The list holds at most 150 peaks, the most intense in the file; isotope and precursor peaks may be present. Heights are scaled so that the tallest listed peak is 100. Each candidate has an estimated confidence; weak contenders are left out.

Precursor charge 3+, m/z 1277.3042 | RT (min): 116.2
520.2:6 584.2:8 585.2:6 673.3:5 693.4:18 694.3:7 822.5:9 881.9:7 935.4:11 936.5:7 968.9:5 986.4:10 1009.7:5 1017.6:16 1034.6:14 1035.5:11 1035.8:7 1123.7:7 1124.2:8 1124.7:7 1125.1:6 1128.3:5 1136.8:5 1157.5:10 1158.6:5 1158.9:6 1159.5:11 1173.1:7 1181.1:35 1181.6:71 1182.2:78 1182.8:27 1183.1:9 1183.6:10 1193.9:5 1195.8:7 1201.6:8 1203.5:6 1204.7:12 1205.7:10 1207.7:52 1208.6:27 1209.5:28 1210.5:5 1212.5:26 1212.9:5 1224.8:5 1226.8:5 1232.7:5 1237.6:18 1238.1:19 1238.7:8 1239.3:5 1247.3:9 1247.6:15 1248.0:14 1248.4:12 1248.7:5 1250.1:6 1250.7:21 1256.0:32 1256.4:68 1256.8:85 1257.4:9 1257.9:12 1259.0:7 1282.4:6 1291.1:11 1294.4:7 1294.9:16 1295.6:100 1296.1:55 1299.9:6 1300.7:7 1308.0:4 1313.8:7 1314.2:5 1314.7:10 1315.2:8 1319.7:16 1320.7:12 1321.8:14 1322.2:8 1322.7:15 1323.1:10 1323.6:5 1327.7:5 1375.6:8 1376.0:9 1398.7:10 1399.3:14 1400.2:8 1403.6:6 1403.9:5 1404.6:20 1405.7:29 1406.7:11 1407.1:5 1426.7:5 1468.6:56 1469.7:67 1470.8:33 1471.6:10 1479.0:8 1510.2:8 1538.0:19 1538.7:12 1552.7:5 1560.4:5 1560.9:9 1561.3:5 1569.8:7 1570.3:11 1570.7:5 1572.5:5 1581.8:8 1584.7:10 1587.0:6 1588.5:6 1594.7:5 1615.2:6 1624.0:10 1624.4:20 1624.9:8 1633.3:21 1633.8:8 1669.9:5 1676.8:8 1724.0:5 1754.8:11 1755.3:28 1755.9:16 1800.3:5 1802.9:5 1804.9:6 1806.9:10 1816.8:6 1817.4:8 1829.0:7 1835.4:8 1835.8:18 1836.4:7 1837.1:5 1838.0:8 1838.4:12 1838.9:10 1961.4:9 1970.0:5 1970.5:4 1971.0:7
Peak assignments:
y4+	584.2
y13+	1469.7
y14+	1584.7
y19++	1256.4
y20++	1313.8
y22++	1398.7
b4+	693.4
b5+	822.5
b6+	935.4
b7+	1034.6
b9+	1204.7
b10+	1319.7
b12+	1569.8
b15++	1123.7
b16++	1181.1
b19++	1314.7
b25++	1624.0
b27++	1755.3
y19-H2O++	1247.3
b4+ isotope	694.3
b6+ isotope	936.5
b7+ isotope	1035.5
b9+ isotope	1205.7
b10+ isotope	1320.7
y13+ isotope	1470.8
Assignment: (tmtpro)-SSVDELVGIDYSLMK(tmtpro)DPVASTSN(deam)LDM(ox)DFR
Certainty: possible

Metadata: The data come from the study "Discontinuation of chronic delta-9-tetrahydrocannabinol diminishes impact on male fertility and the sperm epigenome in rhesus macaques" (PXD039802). The sample originates from Macaca mulatta. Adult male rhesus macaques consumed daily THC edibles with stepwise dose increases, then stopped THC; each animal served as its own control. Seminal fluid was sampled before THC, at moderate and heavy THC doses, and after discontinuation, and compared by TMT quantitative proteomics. Sample conditions: run type: fraction series; material: seminal fluid; mixed conditions: pre-THC, moderate THC, heavy THC and post-discontinuation samples plus pooled reference. Digestion enzyme: trypsin. Mass spectrometer used: Orbitrap Fusion. Fragment tolerance: 0.5 m/z.